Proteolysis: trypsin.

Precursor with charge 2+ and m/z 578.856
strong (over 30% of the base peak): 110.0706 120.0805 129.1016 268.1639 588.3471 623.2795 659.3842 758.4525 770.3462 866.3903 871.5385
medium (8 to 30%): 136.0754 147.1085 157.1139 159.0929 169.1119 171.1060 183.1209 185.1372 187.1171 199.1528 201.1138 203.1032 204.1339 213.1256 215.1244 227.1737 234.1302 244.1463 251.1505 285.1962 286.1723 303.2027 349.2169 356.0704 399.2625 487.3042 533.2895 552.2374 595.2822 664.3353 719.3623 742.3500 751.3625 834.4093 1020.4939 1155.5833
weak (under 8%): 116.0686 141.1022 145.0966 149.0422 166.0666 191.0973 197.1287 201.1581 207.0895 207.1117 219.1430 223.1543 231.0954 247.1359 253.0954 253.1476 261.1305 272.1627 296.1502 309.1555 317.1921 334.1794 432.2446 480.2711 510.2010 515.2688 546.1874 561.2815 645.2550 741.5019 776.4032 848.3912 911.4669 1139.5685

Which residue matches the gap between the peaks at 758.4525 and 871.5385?
The separation is 113.0860, consistent with leucine or isoleucine (L/I) at residue mass 113.0841.

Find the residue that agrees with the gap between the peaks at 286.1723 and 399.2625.
The peaks are 113.0902 apart, matching leucine or isoleucine (L/I) with residue mass 113.0841.

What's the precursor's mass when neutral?
The calculation (m/z − 1.00728) × 2 returns 1155.697 Da.

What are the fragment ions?
mz,ion
317.1921,y3 +AAR
487.3042,y5 +AV
588.3471,y6 +T
659.3842,y7 +A
758.4525,y8 +V
871.5385,y9 +L
286.1723,b3 +ATI
399.2625,b4 +L
268.1639,b3-H2O
145.0966,a2
272.1627,int. VAT

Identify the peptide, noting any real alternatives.
ATILVATAVAAR, 99%

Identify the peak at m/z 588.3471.
You are looking at y6 at m/z 588.3471, which corresponds to the last 6 residues (TAVAAR), charge 1+.